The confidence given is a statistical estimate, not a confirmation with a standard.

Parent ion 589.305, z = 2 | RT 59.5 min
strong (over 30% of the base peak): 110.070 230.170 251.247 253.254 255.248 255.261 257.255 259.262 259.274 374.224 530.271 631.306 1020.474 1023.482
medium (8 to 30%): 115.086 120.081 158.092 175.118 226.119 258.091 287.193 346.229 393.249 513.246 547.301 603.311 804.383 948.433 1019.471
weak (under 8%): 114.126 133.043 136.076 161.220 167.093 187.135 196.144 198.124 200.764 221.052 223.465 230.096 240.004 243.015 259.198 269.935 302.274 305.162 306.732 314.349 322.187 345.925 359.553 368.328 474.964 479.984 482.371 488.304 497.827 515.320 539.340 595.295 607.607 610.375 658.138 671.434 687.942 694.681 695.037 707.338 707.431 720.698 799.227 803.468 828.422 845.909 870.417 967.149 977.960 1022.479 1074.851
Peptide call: (+229.16)-GSPC(+57.02)PQFR
Probability correct: 0.99
Runners-up: none
PTMs: a TMT 6/10/11-plex tag on the N-terminus and carbamidomethylation on C4; Formula: C48[13C]4H81N14[15N]O14S; Calculated mass: 1176.5913 Da; Explained intensity: 26%; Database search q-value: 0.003; Protein: Ras-related protein Rab-6A (MGAL_10B019254, A0A8B6CTB8); Protein's organism: Mytilus galloprovincialis; Precursor neutral mass: 1176.595 Da; Order not shown by the fragments: P5-Q6
Fragment annotation:
Imm-F	120.081
Imm-C(cam)	133.043
y1-NH3	158.092
y1	175.118
tag ion	230.170
a1	259.198
b1	287.193
y2-NH3	305.162
y2	322.187
a2	346.229
b2	374.224
y4-NH3	530.271
y4	547.301
a4	603.311
b4	631.306
y5	707.338
y6	804.383

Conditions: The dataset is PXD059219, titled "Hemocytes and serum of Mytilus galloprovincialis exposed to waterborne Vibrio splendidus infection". The sample comes from Mytilus galloprovincialis. Recorded for this sample: run type: fraction series; material: hemocytes; tmt mix: 5 control and 5 Vibrio splendidus infected pools; fraction: high pH fraction 5. The protease here was trypsin. Instrument = LTQ Orbitrap Elite.